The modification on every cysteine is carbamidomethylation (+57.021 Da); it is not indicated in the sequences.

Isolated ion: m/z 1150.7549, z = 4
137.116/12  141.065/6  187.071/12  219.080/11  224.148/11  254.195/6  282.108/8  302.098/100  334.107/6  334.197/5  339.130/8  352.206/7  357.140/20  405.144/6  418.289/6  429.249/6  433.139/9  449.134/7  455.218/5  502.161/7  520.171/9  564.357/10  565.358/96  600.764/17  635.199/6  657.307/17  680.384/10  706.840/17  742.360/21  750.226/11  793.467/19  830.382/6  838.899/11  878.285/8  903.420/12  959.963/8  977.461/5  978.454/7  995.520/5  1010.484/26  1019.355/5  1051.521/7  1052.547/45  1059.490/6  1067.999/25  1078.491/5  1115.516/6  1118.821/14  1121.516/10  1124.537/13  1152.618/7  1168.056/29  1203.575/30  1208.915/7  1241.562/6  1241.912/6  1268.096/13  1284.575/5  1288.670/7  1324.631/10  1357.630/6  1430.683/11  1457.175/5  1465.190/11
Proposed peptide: ADDMSDDQGTSVQSK[Label:13C(6)15N(2)]S[Phospho]PDLEASLDTLENNCHVGSDIDFR[Label:13C(6)15N(4)]PK[Label:13C(6)15N(2)], probability 80%; else ADDMSDDQGTSVQS[Phospho]K[Label:13C(6)15N(2)]SPDLEASLDTLENNCHVGSDIDFR[Label:13C(6)15N(4)]PK[Label:13C(6)15N(2)], probability 5%; else ADDMSDDQGTS[Phospho]VQSK[Label:13C(6)15N(2)]SPDLEASLDTLENNCHVGSDIDFR[Label:13C(6)15N(4)]PK[Label:13C(6)15N(2)], probability 5%
The doubt is over which residue is modified.
Protein: Chromatin assembly factor 1 subunit A (CHAF1A, Q13111)
Protein's organism: Homo sapiens
Precursor neutral mass: 4598.990 Da
Fragment ions (first sequence): 418.289: y3, 565.358: y4, 680.384: y5, 793.467: y6, 995.520: y8, 1052.547: y9, 1288.670: y11, 838.899: y14(2+), 903.420: y15(2+), 959.963: y16(2+), 1010.484: y17(2+), 1067.999: y18(2+), 1124.537: y19(2+), 1168.056: y20(2+), 1203.575: y21(2+), 1268.096: y22(2+), 1324.631: y23(2+), 1430.683: y25(2+), 187.071: b2, 302.098: b3, 433.139: b4, 520.171: b5, 635.199: b6, 750.226: b7, 878.285: b8, 137.116: y1-H2O, 830.382: y14-NH3(2+), 1059.490: y18-NH3(2+), 1465.190: y26-H3PO4(2+), 502.161: b5-H2O, 405.144: a4, 219.080: MS internal, 224.148: SK[Label:13C(6)15N(2)] internal, 334.107: DMS internal, 334.197: QSK[Label:13C(6)15N(2)]-H2O internal, 352.206: QSK[Label:13C(6)15N(2)] internal, 449.134: DDMS internal, 455.218: PDLE internal

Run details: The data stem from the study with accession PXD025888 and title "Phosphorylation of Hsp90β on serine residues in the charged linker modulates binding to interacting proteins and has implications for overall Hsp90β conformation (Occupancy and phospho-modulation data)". The sample analysed here came from Homo sapiens. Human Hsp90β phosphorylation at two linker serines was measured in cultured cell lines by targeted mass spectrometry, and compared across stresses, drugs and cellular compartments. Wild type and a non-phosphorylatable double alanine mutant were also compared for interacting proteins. MS used: Orbitrap Fusion.